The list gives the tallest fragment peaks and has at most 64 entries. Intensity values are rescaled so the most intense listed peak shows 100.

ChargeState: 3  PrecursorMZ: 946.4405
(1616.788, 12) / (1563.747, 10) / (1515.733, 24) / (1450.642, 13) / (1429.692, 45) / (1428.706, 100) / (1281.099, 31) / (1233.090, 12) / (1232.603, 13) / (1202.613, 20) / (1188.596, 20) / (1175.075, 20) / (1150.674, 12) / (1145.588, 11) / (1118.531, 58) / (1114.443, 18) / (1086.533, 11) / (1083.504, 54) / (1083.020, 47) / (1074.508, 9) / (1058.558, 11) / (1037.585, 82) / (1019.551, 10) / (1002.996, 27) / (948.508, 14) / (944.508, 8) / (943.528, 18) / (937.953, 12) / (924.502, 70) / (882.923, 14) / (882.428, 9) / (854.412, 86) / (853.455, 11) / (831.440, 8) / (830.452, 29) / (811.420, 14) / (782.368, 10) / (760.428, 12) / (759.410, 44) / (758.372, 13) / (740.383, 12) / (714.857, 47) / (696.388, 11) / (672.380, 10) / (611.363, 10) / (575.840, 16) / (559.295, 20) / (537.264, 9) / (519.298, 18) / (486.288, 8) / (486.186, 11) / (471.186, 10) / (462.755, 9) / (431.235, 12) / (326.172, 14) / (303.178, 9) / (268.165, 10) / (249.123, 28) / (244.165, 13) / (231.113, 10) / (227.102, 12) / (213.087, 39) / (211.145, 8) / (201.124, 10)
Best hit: EFPDLAC(cam)LQSIIFDDERSPEEQAK
Estimated confidence: 0.90
Other possibilities: none found
Modifications: carbamidomethylation on C7
Error: -8.1 ppm
Share of listed intensity explained: 31%
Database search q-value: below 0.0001
Observed mass: 2836.300 Da
Order not fixed by the main ion series: E1-F2, L8-Q9, S10-I11, F13-D15, E16-K24
Fragment ions: y2-NH3 (201.124), a2 (249.123), internal PDL (326.172), b4-H2O (471.186), y9 2+ (537.264), y13 2+ (782.368), y22 3+ (854.412), y15 2+ (882.428), y15 2+ isotope (882.923), y16-NH3 2+ (937.953), y17 2+ (1002.996), b9 (1074.508), y18 2+ (1083.020), y19 2+ (1118.531), y20 2+ (1175.075), y21 2+ (1232.603), y22 2+ (1281.099), y12 (1450.642), y13 (1563.747)
Likely interfering peptide: LPLTDAELALIATSPEGSDLASLQQQR/3 at m/z 946.49, with b2 (211.145), y2 (303.178), y3 (431.235), y4 (559.295), y5 (672.380), b7 (740.383), y6 (759.410), y7 (830.452), b9 (924.502), y8 (943.528), b10 (1037.585), y9 (1058.558), y10 (1145.588), b11 (1150.674), y11 (1202.613), y13 (1428.706), y14 (1515.733), y15 (1616.788)

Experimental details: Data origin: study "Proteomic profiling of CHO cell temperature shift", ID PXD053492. The analysed material came from Cricetulus griseus. Experimental condition: strain: CHO-K1 (monoclonal antibody producing); material: cells; medium: SFM-II; treatment: 37 °C (no shift). The digestion used trypsin. Setup: Orbitrap Eclipse, HCD.